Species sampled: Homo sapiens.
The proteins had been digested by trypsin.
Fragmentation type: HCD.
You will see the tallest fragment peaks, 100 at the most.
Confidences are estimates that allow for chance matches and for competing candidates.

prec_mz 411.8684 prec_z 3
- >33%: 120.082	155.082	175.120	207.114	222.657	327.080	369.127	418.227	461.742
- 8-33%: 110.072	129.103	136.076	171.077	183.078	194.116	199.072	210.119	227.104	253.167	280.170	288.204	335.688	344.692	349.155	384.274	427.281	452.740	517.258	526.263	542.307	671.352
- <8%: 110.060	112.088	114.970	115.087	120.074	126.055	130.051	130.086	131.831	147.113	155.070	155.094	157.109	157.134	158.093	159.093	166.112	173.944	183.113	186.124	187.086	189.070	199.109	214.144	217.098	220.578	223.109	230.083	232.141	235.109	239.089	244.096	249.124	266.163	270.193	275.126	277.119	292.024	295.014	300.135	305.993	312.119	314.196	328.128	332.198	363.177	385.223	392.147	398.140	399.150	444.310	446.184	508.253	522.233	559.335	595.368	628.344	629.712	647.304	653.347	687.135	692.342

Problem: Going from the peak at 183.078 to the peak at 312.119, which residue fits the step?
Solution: Taking the difference yields 129.041, in agreement with glutamate (E), residue mass 129.043.

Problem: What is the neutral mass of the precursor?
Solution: 1232.583 Da = 3 × (m/z − 1.00728).

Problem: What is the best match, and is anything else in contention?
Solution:
1. [Gln->pyro-Glu]-QAESFEDLRR, confident

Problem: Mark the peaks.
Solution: y1 = 175.120 | y2^2 = 166.112 | y3 = 444.310 | y3^2 = 222.657 | y4 = 559.335 | y4^2 = 280.170 | y5^2 = 344.692 | y6^2 = 418.227 | y7^2 = 461.742 | y8^2 = 526.263 | b2 = 183.078 | b3 = 312.119 | b4 = 399.150 | y1-H2O = 157.109 | y1-NH3 = 158.093 | y2-NH3 = 314.196 | y3-NH3 = 427.281 | y3-NH3^2 = 214.144 | y4-NH3 = 542.307 | y5-NH3 = 671.352 | y5-H2O^2 = 335.688 | y7-H2O^2 = 452.740 | y8-H2O^2 = 517.258 | a2 = 155.082 | internal SF-CO = 207.114 | internal SF-H2O = 217.098 | internal SF = 235.109 | internal FE-CO = 249.124 | internal LR = 270.193 | internal FE = 277.119 | internal DLR = 385.223 | internal FED = 392.147 | imm R-NH3 = 112.088 | imm F = 120.082